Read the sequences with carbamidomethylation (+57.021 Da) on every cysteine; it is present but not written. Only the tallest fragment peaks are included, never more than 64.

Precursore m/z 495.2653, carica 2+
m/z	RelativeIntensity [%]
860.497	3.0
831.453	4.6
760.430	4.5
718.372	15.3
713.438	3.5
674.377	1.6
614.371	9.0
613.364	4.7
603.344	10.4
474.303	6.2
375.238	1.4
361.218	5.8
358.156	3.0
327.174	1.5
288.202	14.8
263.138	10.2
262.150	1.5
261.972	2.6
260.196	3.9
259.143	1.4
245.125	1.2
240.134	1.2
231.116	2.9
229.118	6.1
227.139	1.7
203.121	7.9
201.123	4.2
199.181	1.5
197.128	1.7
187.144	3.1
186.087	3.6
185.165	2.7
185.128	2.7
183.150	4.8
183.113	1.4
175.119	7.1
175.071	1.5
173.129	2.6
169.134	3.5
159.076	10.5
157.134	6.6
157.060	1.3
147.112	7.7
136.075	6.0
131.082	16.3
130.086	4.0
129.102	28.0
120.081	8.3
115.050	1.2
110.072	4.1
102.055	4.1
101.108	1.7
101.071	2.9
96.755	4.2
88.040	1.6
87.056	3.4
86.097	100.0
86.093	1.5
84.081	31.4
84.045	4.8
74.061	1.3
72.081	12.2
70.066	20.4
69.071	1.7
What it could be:
1) SAIDEIVSR, high, 99%
Modifications: none; Formula: C41H72N12O16; Mass error: -2.9 ppm; Intensity explained: 49%; Bonds covered: 7 of 8; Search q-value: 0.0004; Precursor neutral mass: 988.516 Da
Explained peaks: y1 = 175.119, y2 = 262.150, y3 = 361.218, y4 = 474.303, y5 = 603.344, y6 = 718.372, y7 = 831.453, b2 = 159.076, y2-NH3 = 245.125, a2 = 131.082, int(AI-CO) = 157.134, int(AI) = 185.128, int(ID-CO) = 201.123, int(ID) = 229.118, imm V = 72.081, imm E-H2O = 84.045, imm L/I = 86.097, imm D = 88.040, imm E = 102.055

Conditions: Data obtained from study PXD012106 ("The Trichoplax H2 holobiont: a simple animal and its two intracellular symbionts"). Sample origin: Trichoplax sp. H2. Experimental condition: material: whole animals. Enzyme used for proteolysis: trypsin. For these measurements the instrument was Q Exactive and fragmentation was done by HCD.